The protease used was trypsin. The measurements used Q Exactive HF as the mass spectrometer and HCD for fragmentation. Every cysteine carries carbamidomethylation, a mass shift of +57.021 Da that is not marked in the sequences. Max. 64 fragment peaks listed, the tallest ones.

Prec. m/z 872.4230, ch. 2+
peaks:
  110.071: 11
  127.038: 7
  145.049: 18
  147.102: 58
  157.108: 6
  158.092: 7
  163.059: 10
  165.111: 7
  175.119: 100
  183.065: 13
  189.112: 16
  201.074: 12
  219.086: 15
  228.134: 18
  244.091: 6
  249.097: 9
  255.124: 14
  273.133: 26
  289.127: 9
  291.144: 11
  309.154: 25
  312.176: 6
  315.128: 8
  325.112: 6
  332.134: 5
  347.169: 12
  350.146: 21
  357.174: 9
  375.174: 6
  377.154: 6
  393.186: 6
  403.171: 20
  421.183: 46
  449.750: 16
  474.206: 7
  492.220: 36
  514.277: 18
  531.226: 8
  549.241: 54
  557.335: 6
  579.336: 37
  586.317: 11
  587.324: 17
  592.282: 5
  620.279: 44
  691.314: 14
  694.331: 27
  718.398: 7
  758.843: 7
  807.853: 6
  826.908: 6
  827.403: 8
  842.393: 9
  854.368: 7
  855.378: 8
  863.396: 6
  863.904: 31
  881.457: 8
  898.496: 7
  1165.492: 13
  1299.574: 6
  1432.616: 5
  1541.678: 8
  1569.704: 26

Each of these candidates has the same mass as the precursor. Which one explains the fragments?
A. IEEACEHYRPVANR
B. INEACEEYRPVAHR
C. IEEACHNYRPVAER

The answer is B. Compare the matched b and y ions: 2 for A, 12 for B and 2 for C.

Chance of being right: 0.90
Annotated peaks: y1 = 175.119, y5 = 579.336, prec-NH3²⁺ = 863.904, y11²⁺ = 694.331, b13 = 1569.704, b2 = 228.134, y8²⁺ = 514.277, y7²⁺ = 449.750, b9 = 1165.492, H immonium = 110.071, b3 = 357.174, NEA internal = 315.128, y7-NH3 = 881.457, y1-NH3 = 158.092, y7 = 898.496, y12²⁺ = 758.843, y6-NH3 = 718.398, y1-H2O = 157.108, prec-H2O²⁺ = 863.396, y10-NH3 = 1299.574, y2 = 312.176